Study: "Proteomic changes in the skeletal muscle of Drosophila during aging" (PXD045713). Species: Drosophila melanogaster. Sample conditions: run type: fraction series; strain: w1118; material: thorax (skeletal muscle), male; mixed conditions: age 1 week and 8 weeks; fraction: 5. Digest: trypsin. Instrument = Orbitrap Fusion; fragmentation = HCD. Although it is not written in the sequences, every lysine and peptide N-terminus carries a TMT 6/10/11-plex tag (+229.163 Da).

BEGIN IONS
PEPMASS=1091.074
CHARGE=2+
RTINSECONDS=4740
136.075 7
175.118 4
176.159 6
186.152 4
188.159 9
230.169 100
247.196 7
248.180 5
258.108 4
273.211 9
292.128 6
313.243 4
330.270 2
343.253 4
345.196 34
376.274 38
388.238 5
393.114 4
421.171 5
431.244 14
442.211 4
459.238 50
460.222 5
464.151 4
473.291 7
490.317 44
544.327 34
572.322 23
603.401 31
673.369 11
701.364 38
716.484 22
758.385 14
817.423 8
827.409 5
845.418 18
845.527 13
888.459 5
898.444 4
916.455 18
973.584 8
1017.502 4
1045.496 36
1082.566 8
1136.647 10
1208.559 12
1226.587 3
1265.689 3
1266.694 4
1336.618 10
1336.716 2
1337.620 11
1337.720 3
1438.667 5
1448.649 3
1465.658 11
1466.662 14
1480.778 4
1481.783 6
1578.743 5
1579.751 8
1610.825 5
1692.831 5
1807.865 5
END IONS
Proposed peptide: DNIEGSAEYQELLNK (confident)
Theoretical neutral mass: 2180.1367 Da; Matched intensity: 88%; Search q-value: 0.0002; Neutral mass: 2180.133 Da
Assignments: imm Y = 136.075 | intact tag = 230.169 | internal QE = 258.108 | internal YQ = 292.128 | b1 = 345.196 | y1 = 376.274 | internal EYQ = 421.171 | a2 = 431.244 | b2-NH3 = 442.211 | b2 = 459.238 | y2-NH3 = 473.291 | y2 = 490.317 | a3 = 544.327 | b3 = 572.322 | y3 = 603.401 | a4 = 673.369 | b4 = 701.364 | y4 = 716.484 | b5 = 758.385 | a6 = 817.423 | b6-H2O = 827.409 | b6 = 845.418 | y5 = 845.527 | a7 = 888.459 | b7-H2O = 898.444 | b7 = 916.455 | y6 = 973.584 | a8 = 1017.502 | b8 = 1045.496 | precursor-NH3++ = 1082.566 | y7 = 1136.647 | b9 = 1208.559 | y8 = 1265.689 | y8 iso1 = 1266.694 | b10 = 1336.618 | y9 = 1336.716 | b10 iso1 = 1337.620 | y9 iso1 = 1337.720 | b11 = 1465.658 | b11 iso1 = 1466.662 | y11 = 1480.778 | y11 iso1 = 1481.783 | b12 = 1578.743 | b12 iso1 = 1579.751